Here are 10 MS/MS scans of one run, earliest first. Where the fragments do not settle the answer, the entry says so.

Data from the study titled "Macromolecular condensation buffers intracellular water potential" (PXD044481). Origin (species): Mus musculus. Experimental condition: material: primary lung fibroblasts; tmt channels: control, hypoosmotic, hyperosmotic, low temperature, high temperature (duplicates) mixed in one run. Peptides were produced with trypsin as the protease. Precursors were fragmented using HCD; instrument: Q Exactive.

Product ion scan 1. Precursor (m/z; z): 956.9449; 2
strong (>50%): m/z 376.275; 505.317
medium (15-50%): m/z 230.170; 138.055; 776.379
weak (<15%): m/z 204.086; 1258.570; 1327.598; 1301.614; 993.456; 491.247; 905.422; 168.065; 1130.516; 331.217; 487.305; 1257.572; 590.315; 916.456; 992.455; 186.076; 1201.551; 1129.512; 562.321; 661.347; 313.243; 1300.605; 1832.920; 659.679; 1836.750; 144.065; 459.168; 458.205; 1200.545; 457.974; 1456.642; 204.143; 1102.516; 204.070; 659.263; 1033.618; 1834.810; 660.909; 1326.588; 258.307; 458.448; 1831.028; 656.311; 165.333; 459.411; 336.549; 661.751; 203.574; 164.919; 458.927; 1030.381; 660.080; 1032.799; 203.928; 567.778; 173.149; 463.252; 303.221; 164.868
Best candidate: (+229.16)-TC(+57.02)VADESHAGC(+47.98)EK(+229.16) [fairly confident, 90%]
PTMs: a TMT 6/10/11-plex tag on the N-terminus, carbamidomethylation on C2, trioxidation on C11 and a TMT 6/10/11-plex tag on K13
Elemental formula: C70[13C]8H127N19[15N]2O30S2
Intensity explained: 59%
Peak identities: 376.275 = y1, 505.317 = y2, 656.311 = y3, 331.217 = b1, 491.247 = b2, 590.315 = b3, 661.347 = b4, 776.379 = b5, 905.422 = b6, 992.455 = b7, 1129.512 = b8, 1200.545 = b9, 1257.572 = b10, 487.305 = y2-H2O, 303.221 = a1, 463.252 = a2, 562.321 = a3, 230.170 = whole tag, 1130.516 = b8 13C, 1258.570 = b10 13C

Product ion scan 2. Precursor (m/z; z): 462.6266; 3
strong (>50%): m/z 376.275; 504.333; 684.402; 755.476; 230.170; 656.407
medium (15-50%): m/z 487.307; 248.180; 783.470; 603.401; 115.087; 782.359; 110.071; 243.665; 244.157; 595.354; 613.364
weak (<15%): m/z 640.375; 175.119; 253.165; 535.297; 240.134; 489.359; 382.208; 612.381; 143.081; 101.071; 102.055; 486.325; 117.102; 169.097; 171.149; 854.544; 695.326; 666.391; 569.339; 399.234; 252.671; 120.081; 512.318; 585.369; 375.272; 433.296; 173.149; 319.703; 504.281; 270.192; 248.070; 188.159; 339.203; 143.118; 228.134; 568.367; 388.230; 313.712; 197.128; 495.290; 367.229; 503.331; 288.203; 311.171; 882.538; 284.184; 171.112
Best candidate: IRELTAVVQK(+229.16) [confident, 99%]
PTMs: a TMT 6/10/11-plex tag on K10
Elemental formula: C59[13C]4H113N16[15N]O17
Intensity explained: 70%
Peak identities: 376.275 = y1, 504.333 = y2, 252.671 = y2^2, 603.401 = y3, 270.192 = b2, 399.234 = b3, 512.318 = b4, 613.364 = b5, 684.402 = b6, 783.470 = b7, 882.538 = b8, 486.325 = y2-H2O, 487.307 = y2-NH3, 244.157 = y2-NH3^2, 253.165 = b2-NH3, 382.208 = b3-NH3, 495.290 = b4-NH3, 595.354 = b5-H2O, 666.391 = b6-H2O, 585.369 = a5, 656.407 = a6, 755.476 = a7, 854.544 = a8, 143.118 = internal AV-CO, 171.112 = internal AV, 228.134 = internal VQ, 101.071 = imm(Q), 102.055 = imm(E), 230.170 = whole tag

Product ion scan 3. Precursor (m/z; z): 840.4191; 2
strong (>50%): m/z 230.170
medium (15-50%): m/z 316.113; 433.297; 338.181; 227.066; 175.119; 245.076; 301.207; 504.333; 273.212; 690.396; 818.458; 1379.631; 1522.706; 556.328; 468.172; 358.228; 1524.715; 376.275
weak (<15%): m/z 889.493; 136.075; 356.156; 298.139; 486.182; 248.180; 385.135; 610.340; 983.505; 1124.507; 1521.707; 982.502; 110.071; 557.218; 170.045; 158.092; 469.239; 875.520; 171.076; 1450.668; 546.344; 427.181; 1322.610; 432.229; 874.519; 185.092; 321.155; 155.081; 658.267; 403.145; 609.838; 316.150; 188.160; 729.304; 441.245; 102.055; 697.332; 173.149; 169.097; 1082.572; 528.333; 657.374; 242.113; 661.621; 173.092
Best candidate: (+229.16)-AGPTPAEEVMEYR picked at isotope +1 [confident, 99%]
PTMs: a TMT 6/10/11-plex tag on the N-terminus
Elemental formula: C70[13C]4H116N17[15N]O24S
Intensity explained: 36%
Peak identities: 175.119 = y1, 338.181 = y2, 697.332 = y5, 301.207 = b1, 358.228 = b2, 556.328 = b4, 982.502 = b8, 158.092 = y1-NH3, 321.155 = y2-NH3, 273.212 = a1, 528.333 = a4, 298.139 = internal PAE, 427.181 = internal PAEE, 102.055 = imm(E), 136.075 = imm(Y), 230.170 = whole tag, 983.505 = b8 13C

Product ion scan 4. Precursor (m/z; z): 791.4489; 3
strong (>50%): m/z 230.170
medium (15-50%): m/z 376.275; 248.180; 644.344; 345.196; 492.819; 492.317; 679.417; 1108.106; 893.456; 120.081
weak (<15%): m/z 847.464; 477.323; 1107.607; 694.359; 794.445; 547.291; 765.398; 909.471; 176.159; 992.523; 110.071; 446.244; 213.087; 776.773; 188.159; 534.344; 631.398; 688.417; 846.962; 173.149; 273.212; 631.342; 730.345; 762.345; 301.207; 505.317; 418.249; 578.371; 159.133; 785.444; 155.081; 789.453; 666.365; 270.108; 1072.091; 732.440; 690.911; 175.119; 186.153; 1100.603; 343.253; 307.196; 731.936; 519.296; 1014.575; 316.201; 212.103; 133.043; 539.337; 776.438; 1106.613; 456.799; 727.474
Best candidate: (+229.16)-DTTFAQVLK(+229.16)DDTTTK(+229.16) picked at isotope +1 [confident, 99%]
PTMs: a TMT 6/10/11-plex tag on the N-terminus, a TMT 6/10/11-plex tag on K9 and a TMT 6/10/11-plex tag on K15
Elemental formula: C96[13C]12H178N21[15N]3O34
Intensity explained: 53%
Peak identities: 376.275 = y1, 477.323 = y2, 578.371 = y3, 679.417 = y4, 794.445 = y5, 909.471 = y6, 345.196 = b1, 446.244 = b2, 547.291 = b3, 694.359 = b4, 765.398 = b5, 893.456 = b6, 992.523 = b7, 731.936 = b9^2, 789.453 = b10^2, 846.962 = b11^2, 776.438 = y5-H2O, 418.249 = a2, 519.296 = a3, 666.365 = a4, 785.444 = precursor-NH3^3, 120.081 = imm(F), 230.170 = whole tag, 732.440 = b9^2 13C, 847.464 = b11^2 13C

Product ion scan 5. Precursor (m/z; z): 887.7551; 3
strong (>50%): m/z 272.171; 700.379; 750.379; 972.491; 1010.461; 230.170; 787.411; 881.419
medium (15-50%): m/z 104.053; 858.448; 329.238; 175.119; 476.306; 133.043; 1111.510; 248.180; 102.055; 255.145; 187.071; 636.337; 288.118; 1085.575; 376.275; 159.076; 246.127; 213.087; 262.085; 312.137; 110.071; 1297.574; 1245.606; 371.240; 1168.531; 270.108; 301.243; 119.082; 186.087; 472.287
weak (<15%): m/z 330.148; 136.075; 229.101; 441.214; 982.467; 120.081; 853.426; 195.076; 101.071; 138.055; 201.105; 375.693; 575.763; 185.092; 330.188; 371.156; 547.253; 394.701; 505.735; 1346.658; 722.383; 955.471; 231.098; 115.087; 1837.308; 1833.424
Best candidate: (+229.16)-VFC(+57.02)NM(+15.99)ETGETC(+57.02)INASPMTVPR picked at isotope +2 [fairly confident, 90%]
PTMs: a TMT 6/10/11-plex tag on the N-terminus, carbamidomethylation on C3, oxidation on M5 and carbamidomethylation on C11
Elemental formula: C107[13C]4H180N29[15N]O37S4
Intensity explained: 70%
Peak identities: 175.119 = y1, 272.171 = y2, 371.240 = y3, 472.287 = y4, 700.379 = y6, 787.411 = y7, 858.448 = y8, 972.491 = y9, 1085.575 = y10, 1245.606 = y11, 1346.658 = y12, 329.238 = b1, 476.306 = b2, 636.337 = b3, 750.379 = b4, 255.145 = y2-NH3, 955.471 = y9-NH3, 301.243 = a1, 722.383 = a4, 159.076 = internal TG, 185.092 = internal SP, 186.087 = internal NA, 187.071 = internal GE, 201.105 = internal PM-CO, 213.087 = internal ET-H2O, 229.101 = internal PM, 231.098 = internal ET, 262.085 = internal NM(+15.99), 270.108 = internal ETG-H2O, 288.118 = internal ETG, 312.137 = internal PMT-H2O, 330.148 = internal PMT, 102.055 = imm(E), 104.053 = imm(M), 120.081 = imm(F), 133.043 = imm(C(cam)), 230.170 = whole tag

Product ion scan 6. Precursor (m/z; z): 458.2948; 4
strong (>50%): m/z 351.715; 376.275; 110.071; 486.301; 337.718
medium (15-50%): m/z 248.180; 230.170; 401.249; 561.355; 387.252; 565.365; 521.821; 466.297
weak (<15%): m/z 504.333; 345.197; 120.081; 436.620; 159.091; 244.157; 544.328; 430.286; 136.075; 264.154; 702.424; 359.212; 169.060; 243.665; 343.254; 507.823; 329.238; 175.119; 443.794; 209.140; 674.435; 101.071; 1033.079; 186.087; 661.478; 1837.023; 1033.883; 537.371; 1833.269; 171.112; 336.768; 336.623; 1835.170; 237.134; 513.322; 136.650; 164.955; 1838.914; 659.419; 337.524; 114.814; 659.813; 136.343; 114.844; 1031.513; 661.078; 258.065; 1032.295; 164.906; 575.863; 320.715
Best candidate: (+229.16)-VHVHVLGALLGQK(+229.16) picked at isotope +1 [confident, 99%]
PTMs: a TMT 6/10/11-plex tag on the N-terminus and a TMT 6/10/11-plex tag on K13
Elemental formula: C79[13C]8H147N21[15N]2O19
Intensity explained: 64%
Peak identities: 376.275 = y1, 504.333 = y2, 561.355 = y3, 674.435 = y4, 329.238 = b1, 466.297 = b2, 565.365 = b3, 702.424 = b4, 351.715 = b4^2, 401.249 = b5^2, 486.301 = b7^2, 521.821 = b8^2, 244.157 = y2-NH3^2, 544.328 = y3-NH3, 537.371 = a3, 171.112 = internal LG, 186.087 = internal GQ, 209.140 = internal HV-CO, 237.134 = internal HV, 101.071 = imm(Q), 110.071 = imm(H), 230.170 = whole tag

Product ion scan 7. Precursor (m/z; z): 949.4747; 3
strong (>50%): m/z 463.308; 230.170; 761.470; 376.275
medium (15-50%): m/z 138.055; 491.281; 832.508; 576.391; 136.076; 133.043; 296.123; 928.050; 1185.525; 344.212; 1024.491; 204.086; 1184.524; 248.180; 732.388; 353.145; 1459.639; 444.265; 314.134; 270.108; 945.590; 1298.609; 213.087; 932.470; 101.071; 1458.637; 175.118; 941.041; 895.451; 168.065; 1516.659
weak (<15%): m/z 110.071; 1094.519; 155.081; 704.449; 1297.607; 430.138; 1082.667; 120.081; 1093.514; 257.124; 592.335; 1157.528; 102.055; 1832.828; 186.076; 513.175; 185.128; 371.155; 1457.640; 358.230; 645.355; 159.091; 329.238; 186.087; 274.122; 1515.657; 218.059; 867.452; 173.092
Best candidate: (+229.16)-NFPGSYEC(+57.02)IC(+57.02)GPDTALAGQISK(+229.16) picked at isotope +3 [confident, 99%]
PTMs: a TMT 6/10/11-plex tag on the N-terminus, carbamidomethylation on C8, carbamidomethylation on C10 and a TMT 6/10/11-plex tag on K22
Elemental formula: C118[13C]8H197N29[15N]2O39S2
Intensity explained: 73%
Peak identities: 376.275 = y1, 463.308 = y2, 576.391 = y3, 704.449 = y4, 761.470 = y5, 832.508 = y6, 945.590 = y7, 344.212 = b1, 491.281 = b2, 645.355 = b4, 732.388 = b5, 895.451 = b6, 1024.491 = b7, 1184.524 = b8, 1297.607 = b9, 1457.640 = b10, 867.452 = a6, 155.081 = internal PG, 173.092 = internal TA, 185.128 = internal AL, 186.087 = internal GQ, 213.087 = internal PD, 218.059 = internal C(+57.02)G, 257.124 = internal AGQ, 270.108 = internal GPD, 274.122 = internal C(+57.02)I, 296.123 = internal PDT-H2O, 314.134 = internal PDT, 371.155 = internal GPDT, 430.138 = internal C(+57.02)GPD, 101.071 = imm(Q), 102.055 = imm(E), 120.081 = imm(F), 133.043 = imm(C(cam)), 136.076 = imm(Y), 230.170 = whole tag, 1185.525 = b8 13C, 1298.609 = b9 13C, 1458.637 = b10 13C, 1459.639 = b10 13C2

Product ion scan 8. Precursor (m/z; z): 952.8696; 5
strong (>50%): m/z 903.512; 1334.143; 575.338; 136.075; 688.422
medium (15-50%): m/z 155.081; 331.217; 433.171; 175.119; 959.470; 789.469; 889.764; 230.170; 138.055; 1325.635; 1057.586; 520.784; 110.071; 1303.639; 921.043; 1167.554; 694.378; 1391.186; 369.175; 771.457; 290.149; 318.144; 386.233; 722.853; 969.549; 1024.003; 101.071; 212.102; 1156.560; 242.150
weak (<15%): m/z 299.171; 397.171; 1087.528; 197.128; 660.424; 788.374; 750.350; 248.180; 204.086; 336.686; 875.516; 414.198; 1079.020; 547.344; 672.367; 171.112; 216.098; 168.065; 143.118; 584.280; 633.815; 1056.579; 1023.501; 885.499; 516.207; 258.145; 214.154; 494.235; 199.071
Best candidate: (+229.16)-TPFITNPGYDTEN(+0.98)GIQLPGTTHQQPSVGQQMIFEEHGFRR picked at isotope +2 [leaning, 80%]
Peak identities: 175.119 = y1, 672.367 = y5, 336.686 = y5^2, 959.470 = y16^2, 1023.501 = y17^2, 1087.528 = y18^2, 1334.143 = y23^2, 889.764 = y23^3, 331.217 = b1, 575.338 = b3, 688.422 = b4, 789.469 = b5, 903.512 = b6, 1057.586 = b8, 1303.639 = y10-H2O, 1079.020 = y18-NH3^2, 1325.635 = y23-NH3^2, 771.457 = b5-H2O, 885.499 = b6-H2O, 547.344 = a3, 660.424 = a4, 875.516 = a6, 143.118 = internal GI-CO, 155.081 = internal PG, 171.112 = internal GI, 212.102 = internal NP, 214.154 = internal IQ-CO, 216.098 = internal TN, 242.150 = internal IQ, 299.171 = internal GIQ, 318.144 = internal PGY, 414.198 = internal N(+0.98)GIQ, 433.171 = internal PGYD, 494.235 = internal PGTTH, 101.071 = imm(Q), 110.071 = imm(H), 136.075 = imm(Y), 230.170 = whole tag, 1024.003 = y17^2 13C

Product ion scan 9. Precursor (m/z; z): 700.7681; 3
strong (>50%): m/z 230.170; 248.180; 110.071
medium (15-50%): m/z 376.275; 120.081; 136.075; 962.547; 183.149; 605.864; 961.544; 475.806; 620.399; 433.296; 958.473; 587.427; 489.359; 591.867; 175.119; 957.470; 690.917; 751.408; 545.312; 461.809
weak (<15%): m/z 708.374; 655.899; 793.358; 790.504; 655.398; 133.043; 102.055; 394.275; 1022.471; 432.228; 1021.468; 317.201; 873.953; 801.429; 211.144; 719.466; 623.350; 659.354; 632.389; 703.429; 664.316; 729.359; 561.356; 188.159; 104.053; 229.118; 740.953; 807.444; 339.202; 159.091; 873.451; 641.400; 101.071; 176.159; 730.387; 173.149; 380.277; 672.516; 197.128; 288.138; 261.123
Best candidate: (+229.16)-SLK(+229.16)YPYVAVMLK(+229.16) picked at isotope +1 [confident, 99%]
PTMs: a TMT 6/10/11-plex tag on the N-terminus, a TMT 6/10/11-plex tag on K3 and a TMT 6/10/11-plex tag on K12
Elemental formula: C92[13C]12H170N17[15N]3O22S
Intensity explained: 34%
Peak identities: 376.275 = y1, 489.359 = y2, 620.399 = y3, 719.466 = y4, 790.504 = y5, 317.201 = b1, 394.275 = b3^2, 475.806 = b4^2, 605.864 = b6^2, 655.398 = b7^2, 690.917 = b8^2, 104.053 = imm(M), 136.075 = imm(Y), 230.170 = whole tag, 655.899 = b7^2 13C

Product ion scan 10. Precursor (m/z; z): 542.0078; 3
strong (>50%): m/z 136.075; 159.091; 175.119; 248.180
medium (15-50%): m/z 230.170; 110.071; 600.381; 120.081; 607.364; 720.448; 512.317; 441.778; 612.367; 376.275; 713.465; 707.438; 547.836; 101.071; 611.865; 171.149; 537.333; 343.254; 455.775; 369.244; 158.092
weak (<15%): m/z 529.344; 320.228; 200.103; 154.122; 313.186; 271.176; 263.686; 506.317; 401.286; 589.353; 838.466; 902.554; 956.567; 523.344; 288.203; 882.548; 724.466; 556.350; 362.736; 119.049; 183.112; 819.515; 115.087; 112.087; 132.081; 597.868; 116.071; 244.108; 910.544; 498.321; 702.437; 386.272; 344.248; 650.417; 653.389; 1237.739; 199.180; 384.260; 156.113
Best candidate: (+229.16)-RPALGWLAQLLR picked at isotope +1 [confident, 99%]
PTMs: a TMT 6/10/11-plex tag on the N-terminus
Elemental formula: C73[13C]4H128N21[15N]O16
Intensity explained: 48%
Peak identities: 175.119 = y1, 288.203 = y2, 401.286 = y3, 529.344 = y4, 600.381 = y5, 713.465 = y6, 956.567 = y8, 1237.739 = y11, 386.272 = b1, 724.466 = b5, 362.736 = b5^2, 910.544 = b6, 455.775 = b6^2, 512.317 = b7^2, 547.836 = b8^2, 611.865 = b9^2, 158.092 = y1-NH3, 271.176 = y2-NH3, 384.260 = y3-NH3, 537.333 = b3-NH3, 650.417 = b4-NH3, 707.438 = b5-NH3, 882.548 = a6, 313.186 = internal LAQ, 101.071 = imm(Q), 112.087 = imm(R-NH3), 159.091 = imm(W), 230.170 = whole tag, 612.367 = b9^2 13C